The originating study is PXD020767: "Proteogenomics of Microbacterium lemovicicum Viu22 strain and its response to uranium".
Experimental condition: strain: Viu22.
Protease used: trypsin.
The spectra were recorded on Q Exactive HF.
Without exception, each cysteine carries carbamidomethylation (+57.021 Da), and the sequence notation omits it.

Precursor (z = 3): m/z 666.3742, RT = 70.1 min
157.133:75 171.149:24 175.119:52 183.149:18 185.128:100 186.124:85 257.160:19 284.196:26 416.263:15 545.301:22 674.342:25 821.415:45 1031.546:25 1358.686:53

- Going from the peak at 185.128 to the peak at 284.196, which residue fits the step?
  Delta = 99.068; match: valine (V) (residue mass 99.068).

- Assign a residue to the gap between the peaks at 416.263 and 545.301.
  With a residue mass of 129.043, glutamate (E) matches the gap of 129.038.

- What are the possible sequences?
  LAVVAGKPETPIFEEAVAR, probability 99%

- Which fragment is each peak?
  185.128: b2
186.124: internal-GK
157.133: a2
1358.686: y12
175.119: y1
821.415: y7
284.196: b3
674.342: y6
1031.546: y9
545.301: y5
257.160: internal-AGK
416.263: y4

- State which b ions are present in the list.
  b2 and b3.

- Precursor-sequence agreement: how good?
  Theory gives m/z 666.3737; the error is then +0.7 ppm.

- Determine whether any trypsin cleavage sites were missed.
  Count: 0.